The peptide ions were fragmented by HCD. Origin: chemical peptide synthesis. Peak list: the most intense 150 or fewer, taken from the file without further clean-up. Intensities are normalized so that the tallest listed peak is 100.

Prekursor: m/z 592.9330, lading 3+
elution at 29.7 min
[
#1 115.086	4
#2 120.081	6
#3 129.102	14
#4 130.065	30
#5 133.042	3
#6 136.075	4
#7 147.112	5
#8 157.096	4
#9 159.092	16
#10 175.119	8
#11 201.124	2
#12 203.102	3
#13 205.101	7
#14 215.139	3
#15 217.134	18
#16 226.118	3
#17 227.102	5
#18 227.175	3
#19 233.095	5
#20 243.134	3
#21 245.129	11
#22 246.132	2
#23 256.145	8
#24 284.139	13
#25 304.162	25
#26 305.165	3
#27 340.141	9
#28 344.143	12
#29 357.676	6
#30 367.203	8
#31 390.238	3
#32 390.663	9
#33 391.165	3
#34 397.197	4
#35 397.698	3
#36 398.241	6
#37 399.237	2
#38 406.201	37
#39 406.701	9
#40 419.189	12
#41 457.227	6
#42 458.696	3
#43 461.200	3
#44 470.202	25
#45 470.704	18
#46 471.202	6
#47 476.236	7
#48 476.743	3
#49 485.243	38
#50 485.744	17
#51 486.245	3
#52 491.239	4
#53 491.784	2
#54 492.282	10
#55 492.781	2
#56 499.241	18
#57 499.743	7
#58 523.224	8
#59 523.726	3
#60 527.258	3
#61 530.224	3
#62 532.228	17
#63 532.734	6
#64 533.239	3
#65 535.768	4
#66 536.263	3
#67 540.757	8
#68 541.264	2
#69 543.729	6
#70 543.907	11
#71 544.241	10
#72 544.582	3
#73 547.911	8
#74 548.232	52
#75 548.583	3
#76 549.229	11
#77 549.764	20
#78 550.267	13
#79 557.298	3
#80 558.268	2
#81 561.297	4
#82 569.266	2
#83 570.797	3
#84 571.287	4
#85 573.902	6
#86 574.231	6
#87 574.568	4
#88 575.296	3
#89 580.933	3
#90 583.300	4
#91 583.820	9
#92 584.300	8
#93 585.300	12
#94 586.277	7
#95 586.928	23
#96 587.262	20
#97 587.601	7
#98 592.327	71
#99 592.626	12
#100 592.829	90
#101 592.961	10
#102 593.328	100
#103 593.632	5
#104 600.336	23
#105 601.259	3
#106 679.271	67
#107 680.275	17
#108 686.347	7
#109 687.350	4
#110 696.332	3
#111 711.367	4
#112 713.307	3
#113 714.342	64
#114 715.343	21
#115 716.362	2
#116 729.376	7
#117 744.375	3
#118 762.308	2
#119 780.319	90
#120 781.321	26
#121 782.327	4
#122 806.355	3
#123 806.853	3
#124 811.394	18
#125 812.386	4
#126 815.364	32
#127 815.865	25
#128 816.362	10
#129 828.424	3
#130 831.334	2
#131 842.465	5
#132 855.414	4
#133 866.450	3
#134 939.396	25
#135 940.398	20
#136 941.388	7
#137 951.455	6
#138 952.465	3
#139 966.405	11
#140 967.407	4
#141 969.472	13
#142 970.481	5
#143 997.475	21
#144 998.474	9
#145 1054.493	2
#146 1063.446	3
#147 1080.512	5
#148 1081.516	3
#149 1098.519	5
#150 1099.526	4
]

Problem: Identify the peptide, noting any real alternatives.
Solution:
1. LERGEEPWTMEDER	0.99

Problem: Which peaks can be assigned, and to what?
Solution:
175.12 → y1
304.16 → y2
419.19 → y3
548.23 → y4
679.27 → y5
340.14 → y5++
780.32 → y6
390.66 → y6++
966.41 → y7
1063.45 → y8
532.23 → y8++
243.13 → b2
399.24 → b3
585.30 → b5
714.34 → b6
357.68 → b6++
811.39 → b7
406.20 → b7++
997.48 → b8
499.24 → b8++
1098.52 → b9
549.76 → b9++
530.22 → y4-H2O
762.31 → y6-H2O
523.22 → y8-H2O++
696.33 → b6-H2O
397.20 → b7-H2O++
1080.51 → b9-H2O
540.76 → b9-H2O++
215.14 → a2
686.35 → a6
586.93 → precursor-H2O+++
205.10 → internal TM-CO
227.10 → internal EP
233.10 → internal TM
256.15 → internal PW-CO
284.14 → internal PW
159.09 → Imm-W
305.17 → y2 isotope
391.17 → y6++ isotope
397.70 → b7-H2O++ isotope
406.70 → b7++ isotope
499.74 → b8++ isotope
523.73 → y8-H2O++ isotope
532.73 → y8++ isotope
533.24 → y8++ 2nd isotope
550.27 → b9++ isotope
587.26 → precursor-H2O+++ isotope
587.60 → precursor-H2O+++ 2nd isotope
680.28 → y5 isotope
687.35 → a6 isotope
715.34 → b6 isotope
781.32 → y6 isotope
782.33 → y6 2nd isotope
967.41 → y7 isotope
998.47 → b8 isotope
1081.52 → b9-H2O isotope
1099.53 → b9 isotope

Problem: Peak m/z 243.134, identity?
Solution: It is b2 at m/z 243.134: the first 2 residues (LE), charge 1+.

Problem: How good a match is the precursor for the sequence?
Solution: The error is -0.7 ppm, given a calculated m/z of 592.9334.